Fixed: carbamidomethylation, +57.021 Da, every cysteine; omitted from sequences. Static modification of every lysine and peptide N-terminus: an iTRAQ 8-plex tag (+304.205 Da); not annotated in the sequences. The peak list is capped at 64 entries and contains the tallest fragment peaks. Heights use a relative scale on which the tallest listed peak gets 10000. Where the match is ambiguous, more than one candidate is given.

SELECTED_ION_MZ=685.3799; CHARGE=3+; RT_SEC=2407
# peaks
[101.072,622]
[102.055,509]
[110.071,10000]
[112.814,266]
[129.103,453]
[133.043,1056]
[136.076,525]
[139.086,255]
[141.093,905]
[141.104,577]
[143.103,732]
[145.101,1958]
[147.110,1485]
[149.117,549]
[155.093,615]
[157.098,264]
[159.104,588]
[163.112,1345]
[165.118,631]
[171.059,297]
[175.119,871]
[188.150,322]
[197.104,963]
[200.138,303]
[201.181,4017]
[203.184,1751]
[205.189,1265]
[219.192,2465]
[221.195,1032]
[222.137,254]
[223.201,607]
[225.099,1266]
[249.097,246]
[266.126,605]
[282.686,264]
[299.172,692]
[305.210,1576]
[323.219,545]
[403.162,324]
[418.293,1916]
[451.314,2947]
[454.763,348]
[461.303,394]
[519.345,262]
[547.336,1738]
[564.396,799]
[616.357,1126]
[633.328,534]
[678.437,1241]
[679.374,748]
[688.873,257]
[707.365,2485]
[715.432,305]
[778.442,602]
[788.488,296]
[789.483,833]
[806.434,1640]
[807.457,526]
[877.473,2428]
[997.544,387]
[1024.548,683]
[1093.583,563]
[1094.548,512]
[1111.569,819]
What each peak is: 451.314 is y1 +K, 564.396 is y2 +L, 678.437 is y3 +N, 418.293 is b1 +L, 547.336 is b2 +E, 707.365 is b3 +C, 806.434 is b4 +V, 877.473 is b5 +A, 1024.548 is b6 +F, 1111.569 is b7 +S, 788.488 is y4-H2O, 789.483 is y4-NH3, 519.345 is a2, 778.442 is a4, 679.374 is parent-H2O+++, 197.104 is internal SH-CO, 225.099 is internal SH, 101.072 is immonium Q, 102.055 is immonium E, 110.071 is immonium H, 133.043 is immonium C(cam), 305.210 is cleaved tag
ID: LECVAFSHQNLK
Probability: 0.99
Calculated monoisotopic mass: 2053.1240 Da
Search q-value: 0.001
Source protein: Fibronectin type-III domain-containing protein 3A (FNDC3A, A0A452ET35)
Organism: Capra hircus

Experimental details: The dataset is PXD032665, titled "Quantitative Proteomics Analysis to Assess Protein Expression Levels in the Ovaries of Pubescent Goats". The sample derives from Capra hircus. The sample: strain: Anhui white goat; material: ovary; itraq mix: prepubertal and pubertal ovaries. The sample was digested using trypsin. Data acquired on Q Exactive HF.